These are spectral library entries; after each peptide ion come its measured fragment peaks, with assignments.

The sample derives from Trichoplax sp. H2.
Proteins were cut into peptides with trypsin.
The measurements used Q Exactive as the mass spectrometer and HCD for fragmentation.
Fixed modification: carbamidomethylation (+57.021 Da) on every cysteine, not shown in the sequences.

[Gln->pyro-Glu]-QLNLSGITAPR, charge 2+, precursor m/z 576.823
84.045	116	a1
86.097	869	L/I immonium
87.056	56	N immonium
89.071	112	?
96.754	145	?
96.760	106	?
101.071	95	Q immonium
110.072	64	?
120.081	267	?
129.102	256	?
130.086	67	?
134.728	45	?
147.112	98	?
154.205	50	?
164.894	47	?
166.062	46	?
167.093	49	?
173.574	46	?
175.119	244	y1
183.077	54	?
195.088	91	?
197.129	110	a2
200.140	47	?
201.122	46	?
215.137	114	?
221.082	163	?
225.122	81	b2
239.114	321	?
243.137	56	?
244.165	227	?
272.171	202	y2
281.052	72	?
285.009	296	?
294.179	63	?
299.062	101	?
339.167	636	b3
343.208	81	y3
355.069	999	?
387.868	123	?
424.258	86	?
444.258	246	y4
454.149	71	?
491.286	54	?
559.311	67	?
566.116	63	?
614.359	320	y6
635.328	69	?
641.536	54	?
648.332	59	?
700.375	98	?
701.390	590	y7
759.147	68	?
764.409	93	?
764.915	216	?
914.484	277	?
922.383	55	?
Estimated confidence: near certain, 99%

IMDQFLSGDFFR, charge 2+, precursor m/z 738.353
102.055	171	?
110.071	170	?
120.081	677	F immonium
129.102	484	?
130.085	265	?
136.075	846	?
147.112	357	?
152.058	76	?
159.091	83	?
161.093	96	?
169.133	733	?
173.128	169	?
175.119	512	y1
201.123	595	?
215.139	91	?
216.097	100	?
217.082	109	?
217.137	910	a2
226.083	117	?
229.117	118	?
240.134	113	?
244.092	730	?
245.132	338	b2
251.149	107	?
260.197	161	?
261.160	123	?
282.181	89	?
284.123	95	?
360.159	156	b3
375.133	155	int(MDQ)
375.233	150	?
377.188	137	?
391.162	132	int(DQF)
396.193	117	?
469.254	336	y3
487.221	96	?
498.898	96	?
522.201	141	int(MDQF)
593.302	107	?
617.356	342	?
641.299	350	y5
694.338	150	?
697.334	152	?
728.340	999	y6
764.427	113	?
790.370	115	?
808.388	399	?
821.448	523	?
841.420	851	y7
842.410	391	?
900.266	99	?
921.477	181	?
988.490	718	y8
1064.528	369	?
1175.568	164	?
1193.565	390	?
1231.558	473	?
Estimated confidence: near certain, 99%

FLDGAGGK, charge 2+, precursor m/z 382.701
56.050	46	?
60.045	46	?
65.412	11	?
69.070	16	?
69.346	11	?
70.066	107	?
72.081	170	?
84.045	50	?
84.081	164	K-NH3 immonium
86.097	999	L/I immonium
87.056	64	?
88.040	21	D immonium
96.757	54	?
102.055	56	?
104.053	43	?
110.072	49	?
116.071	46	?
120.081	503	F immonium
120.089	17	?
129.102	234	y1-H2O
130.086	99	y1-NH3
136.075	81	?
143.081	21	?
143.118	24	?
147.113	210	y1
151.067	11	?
155.081	14	?
156.077	10	?
157.133	225	?
159.112	73	?
161.092	25	?
173.092	73	?
173.128	50	?
175.119	91	?
180.102	26	?
185.128	42	?
187.107	16	y2-NH3
187.144	11	?
189.086	15	?
199.178	12	?
201.087	79	?
204.134	13	y2
207.113	19	?
215.139	12	?
217.136	22	?
223.155	12	?
233.165	160	a2
236.107	11	?
244.092	16	int(DGA)
260.197	19	?
261.156	50	b2
261.973	16	?
317.157	11	?
347.227	12	?
363.198	12	?
389.214	54	y5
436.725	20	?
445.721	11	?
481.254	20	?
504.236	94	?
506.823	11	?
519.287	23	?
579.323	18	?
Estimated confidence: near certain, 98%

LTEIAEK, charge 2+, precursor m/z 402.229
59.050	242	?
72.081	70	?
74.060	18	T immonium
80.409	20	?
84.044	17	E-H2O immonium
84.081	23	K-NH3 immonium
86.097	999	L/I immonium
86.101	19	?
89.060	334	?
96.487	16	?
96.756	79	?
103.076	515	?
105.037	15	?
121.013	19	?
125.107	17	?
129.102	65	y1-H2O
130.086	18	y1-NH3
133.086	369	?
133.603	15	?
142.123	124	?
147.102	304	?
147.112	58	y1
152.106	24	?
175.119	28	?
177.112	88	?
185.164	19	?
187.143	153	a2
197.128	34	b2-H2O
215.138	89	b2
231.098	35	?
232.141	17	?
276.155	28	y2
344.177	16	b3
347.192	106	y3
384.234	26	?
385.242	126	?
419.992	29	?
460.275	21	y4
466.638	16	?
539.030	23	?
690.373	20	?
733.818	19	?
Estimated confidence: near certain, 99%

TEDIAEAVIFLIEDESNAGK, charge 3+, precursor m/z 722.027
118.297	37	?
120.081	999	F immonium
129.103	64	y1-H2O
136.076	141	?
137.428	38	?
140.071	36	?
199.180	155	?
203.102	60	a2
204.134	156	y2
215.139	70	?
231.098	95	b2
233.164	165	int(IF-CO)
261.161	92	int(IF)
275.171	66	y3
333.057	39	?
346.124	182	b3
368.300	41	?
371.506	40	?
448.645	39	?
459.208	56	b4
476.244	55	y5
593.094	41	?
599.303	54	?
605.288	74	y6
712.304	44	b7-H2O
720.313	203	y7
730.321	96	b7
775.370	43	?
811.383	48	b8-H2O
829.390	157	b8
849.354	221	y8
850.339	47	?
942.470	66	b9
962.432	214	y9
963.447	91	?
1075.518	59	y10
Estimated confidence: near certain, 99%